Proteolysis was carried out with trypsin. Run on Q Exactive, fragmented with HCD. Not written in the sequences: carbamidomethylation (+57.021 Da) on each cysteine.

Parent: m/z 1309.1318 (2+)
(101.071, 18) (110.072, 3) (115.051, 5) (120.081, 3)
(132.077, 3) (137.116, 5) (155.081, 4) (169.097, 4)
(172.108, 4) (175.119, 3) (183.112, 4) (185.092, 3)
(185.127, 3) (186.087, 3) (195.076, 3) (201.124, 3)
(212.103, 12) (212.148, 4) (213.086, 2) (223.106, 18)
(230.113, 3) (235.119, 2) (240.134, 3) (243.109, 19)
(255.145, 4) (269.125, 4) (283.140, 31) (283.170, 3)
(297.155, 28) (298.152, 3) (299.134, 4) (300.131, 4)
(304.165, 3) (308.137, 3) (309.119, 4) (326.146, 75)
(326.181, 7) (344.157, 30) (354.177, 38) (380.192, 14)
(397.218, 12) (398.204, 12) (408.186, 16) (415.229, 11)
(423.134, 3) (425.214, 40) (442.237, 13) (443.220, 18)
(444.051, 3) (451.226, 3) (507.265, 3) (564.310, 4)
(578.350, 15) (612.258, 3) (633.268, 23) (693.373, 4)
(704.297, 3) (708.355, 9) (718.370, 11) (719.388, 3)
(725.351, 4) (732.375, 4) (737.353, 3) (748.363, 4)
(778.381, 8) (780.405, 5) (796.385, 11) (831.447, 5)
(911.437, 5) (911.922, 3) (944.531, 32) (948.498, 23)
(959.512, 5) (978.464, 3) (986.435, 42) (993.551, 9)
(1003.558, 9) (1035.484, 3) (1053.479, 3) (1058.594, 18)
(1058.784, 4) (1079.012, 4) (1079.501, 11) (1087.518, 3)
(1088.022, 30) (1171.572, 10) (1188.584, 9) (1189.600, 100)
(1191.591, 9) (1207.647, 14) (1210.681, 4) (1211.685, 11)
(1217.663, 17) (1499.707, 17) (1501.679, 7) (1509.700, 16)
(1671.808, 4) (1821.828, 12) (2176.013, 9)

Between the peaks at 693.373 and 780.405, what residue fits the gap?
Peak-to-peak difference 87.032; matches serine (S), residue mass 87.032.

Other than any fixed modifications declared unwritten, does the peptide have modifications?
Yes, a heavy SILAC label on K22 and a heavy SILAC label on K26.

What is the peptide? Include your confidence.
GGQTVPGQAPLCFDPGSPASDK[Label:13C(6)15N(2)]TEGK[Label:13C(6)15N(2)], probability 99%

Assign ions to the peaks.
y2 = 212.148 | y4 = 442.237 | y5 = 578.350 | y6 = 693.373 | y7 = 780.405 | y9 = 948.498 | y12 = 1189.600 | y17^2 = 911.437 | y21^2 = 1088.022 | b2 = 115.051 | b3 = 243.109 | b4 = 344.157 | b5 = 443.220 | b8 = 725.351 | b9 = 796.385 | b22 = 2176.013 | y1-18 = 137.116 | y21-18^2 = 1079.012 | b4-18 = 326.146 | b5-18 = 425.214 | b9-18 = 778.381 | b22-18^2 = 1079.501 | a5 = 415.229 | PG internal = 155.081 | AP internal = 169.097 | TV-18 internal = 183.112 | SP internal = 185.092 | GQ internal = 186.087 | TV internal = 201.124 | QT-18 internal = 212.103 | DP internal = 213.086 | QT internal = 230.113 | PGQ internal = 283.140 | QAP internal = 297.155 | PGQA internal = 354.177 | CFD internal = 423.134 | PGQAP internal = 451.226 | PASDK[Label:13C(6)15N(2)] internal = 507.265 | PGQAPL internal = 564.310 | PLCFD internal = 633.268 | Q immonium = 101.071 | F immonium = 120.081

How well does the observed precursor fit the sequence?
With a calculated m/z of 1309.1303, the error comes to +1.1 ppm.

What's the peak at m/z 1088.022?
m/z 1088.022 is labelled y21^2, which refers to the last 21 residues (PGQAPLCFDPGSPASDKTEGK), charge 2+.

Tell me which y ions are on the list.
y2, y4, y5, y6, y7, y9, y12, y17 and y21.